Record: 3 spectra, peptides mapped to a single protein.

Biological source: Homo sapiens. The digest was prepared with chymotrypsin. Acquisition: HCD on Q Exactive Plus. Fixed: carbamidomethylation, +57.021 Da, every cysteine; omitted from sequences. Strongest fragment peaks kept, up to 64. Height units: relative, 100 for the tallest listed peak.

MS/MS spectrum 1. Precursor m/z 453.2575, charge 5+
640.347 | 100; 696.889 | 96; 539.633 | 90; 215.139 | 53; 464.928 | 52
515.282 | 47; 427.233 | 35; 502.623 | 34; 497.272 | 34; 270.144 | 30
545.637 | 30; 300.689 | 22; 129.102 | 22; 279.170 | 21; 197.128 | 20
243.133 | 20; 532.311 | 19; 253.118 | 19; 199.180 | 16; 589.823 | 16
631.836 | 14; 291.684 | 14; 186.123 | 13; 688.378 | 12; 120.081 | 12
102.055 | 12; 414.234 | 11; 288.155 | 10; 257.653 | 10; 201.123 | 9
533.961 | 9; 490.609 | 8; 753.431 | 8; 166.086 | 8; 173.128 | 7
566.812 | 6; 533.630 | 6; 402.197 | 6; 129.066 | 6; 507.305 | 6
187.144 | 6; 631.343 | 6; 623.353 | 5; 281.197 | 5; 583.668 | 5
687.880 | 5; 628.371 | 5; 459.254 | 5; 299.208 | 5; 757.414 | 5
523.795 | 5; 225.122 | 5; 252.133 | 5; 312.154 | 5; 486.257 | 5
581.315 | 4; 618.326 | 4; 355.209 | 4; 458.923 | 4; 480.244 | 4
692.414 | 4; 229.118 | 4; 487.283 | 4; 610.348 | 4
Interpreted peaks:
ion	m/z
y1 +F	166.09
y4 +KRG	507.31
y6 +GK	692.41
y9++ +RQS	532.31
y9+++	355.21
y10++ +D	589.82
y11++ +T	640.35
y11+++	427.23
y12++ +I	696.89
y12+++	464.93
y13++ +I	753.43
y13+++	502.62
y14+++ +E	545.64
b2 +GK	186.12
b3 +I	299.21
b4 +D	414.23
b5 +T	515.28
b6 +I	628.37
b7 +E	757.41
y9-NH3++	523.80
y10-NH3++	581.32
y11-H2O++	631.34
y11-NH3++	631.84
y12-H2O++	687.88
y12-NH3++	688.38
b3-H2O	281.20
b5-H2O	497.27
a5	487.28
int(TI-CO)	187.14
int(TI-H2O)	197.13
int(ID-CO)	201.12
int(TI)	215.14
int(IE-H2O)	225.12
int(ID)	229.12
int(IE)	243.13
E immonium	102.06
F immonium	120.08
Candidates, best first:
1. GKIDTIEIITDRQSGKKRGF [almost certain]

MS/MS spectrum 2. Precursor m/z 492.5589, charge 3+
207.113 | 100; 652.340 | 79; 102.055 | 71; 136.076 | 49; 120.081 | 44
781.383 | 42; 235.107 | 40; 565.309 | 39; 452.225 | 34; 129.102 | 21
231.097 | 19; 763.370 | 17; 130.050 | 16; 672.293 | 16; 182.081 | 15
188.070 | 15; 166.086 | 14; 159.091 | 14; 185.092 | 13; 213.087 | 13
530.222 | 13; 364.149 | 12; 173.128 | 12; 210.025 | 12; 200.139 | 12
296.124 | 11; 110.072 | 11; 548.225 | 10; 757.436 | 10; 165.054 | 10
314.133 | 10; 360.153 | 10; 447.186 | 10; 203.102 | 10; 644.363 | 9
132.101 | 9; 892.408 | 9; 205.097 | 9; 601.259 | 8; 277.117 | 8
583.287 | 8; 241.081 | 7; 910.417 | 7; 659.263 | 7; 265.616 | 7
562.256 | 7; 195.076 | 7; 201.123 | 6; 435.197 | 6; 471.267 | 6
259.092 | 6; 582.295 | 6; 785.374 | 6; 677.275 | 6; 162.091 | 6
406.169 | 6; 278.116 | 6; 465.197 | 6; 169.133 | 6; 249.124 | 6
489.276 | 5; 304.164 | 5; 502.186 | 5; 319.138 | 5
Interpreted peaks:
ion	m/z
y1 +Y	182.08
y2 +N	296.12
y3 +R	452.23
y4 +L	565.31
y5 +S	652.34
y6 +E	781.38
y7 +E	910.42
b2 +SF	235.11
b3 +E	364.15
b4 +T	465.20
y3-NH3	435.20
y6-H2O	763.37
y7-H2O	892.41
b4-H2O	447.19
b6-H2O	677.28
a2	207.11
int(SL-CO)	173.13
int(TT-H2O)	185.09
int(SL)	201.12
int(TT)	203.10
int(ET-H2O)	213.09
int(ET)	231.10
int(EE-H2O)	241.08
int(FE-CO)	249.12
int(EE)	259.09
int(FE)	277.12
int(SLRN)	471.27
E immonium	102.06
F immonium	120.08
Y immonium	136.08
Candidates, best first:
1. SFETTEESLRNY [almost certain]

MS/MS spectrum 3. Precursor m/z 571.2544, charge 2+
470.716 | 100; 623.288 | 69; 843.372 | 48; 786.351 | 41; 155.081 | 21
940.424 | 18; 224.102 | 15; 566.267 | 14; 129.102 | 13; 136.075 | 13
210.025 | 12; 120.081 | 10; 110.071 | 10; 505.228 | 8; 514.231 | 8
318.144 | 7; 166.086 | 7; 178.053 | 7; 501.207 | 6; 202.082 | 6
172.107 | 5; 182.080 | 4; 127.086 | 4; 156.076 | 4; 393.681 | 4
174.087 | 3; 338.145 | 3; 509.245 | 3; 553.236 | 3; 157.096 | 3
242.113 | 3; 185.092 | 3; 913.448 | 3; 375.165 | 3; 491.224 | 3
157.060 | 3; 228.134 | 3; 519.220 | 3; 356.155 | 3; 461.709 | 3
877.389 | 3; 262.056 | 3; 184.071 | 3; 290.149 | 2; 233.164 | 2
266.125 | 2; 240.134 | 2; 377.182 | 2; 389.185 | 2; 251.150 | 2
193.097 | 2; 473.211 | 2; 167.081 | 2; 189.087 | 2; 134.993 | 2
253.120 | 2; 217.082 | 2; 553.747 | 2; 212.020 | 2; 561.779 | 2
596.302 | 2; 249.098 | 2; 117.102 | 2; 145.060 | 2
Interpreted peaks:
ion	m/z
y1 +Y	182.08
y5	509.25
y6 +G	566.27
y7 +G	623.29
y8 +Y	786.35
y8++	393.68
y9 +G	843.37
y10 +P	940.42
y10++	470.72
y11++ +S	514.23
b3 +GGS	202.08
b5 +PG	356.16
b6 +Y	519.22
y11-H2O++	505.23
b3-H2O	184.07
b5-H2O	338.15
b6-H2O	501.21
a3	174.09
a6	491.22
int(PG-CO)	127.09
int(GS)	145.06
int(PG)	155.08
int(SP-CO)	157.10
int(SP-H2O)	167.08
int(SP)	185.09
int(GSP-H2O)	224.10
int(GSP)	242.11
int(PGY)	318.14
int(PGYG)	375.17
Y immonium	136.08
Candidates, best first:
1. GGSPGYGGGRGGY [almost certain]

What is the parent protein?
Heterogeneous nuclear ribonucleoproteins A2/B1 (HNRNPA2B1, P22626).

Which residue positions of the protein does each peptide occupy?
SFETTEESLRNY (29-40), GKIDTIEIITDRQSGKKRGF (136-155), GGSPGYGGGRGGY (257-269).

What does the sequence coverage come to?
The sequence coverage is 45 of 353 residues, equal to 13%.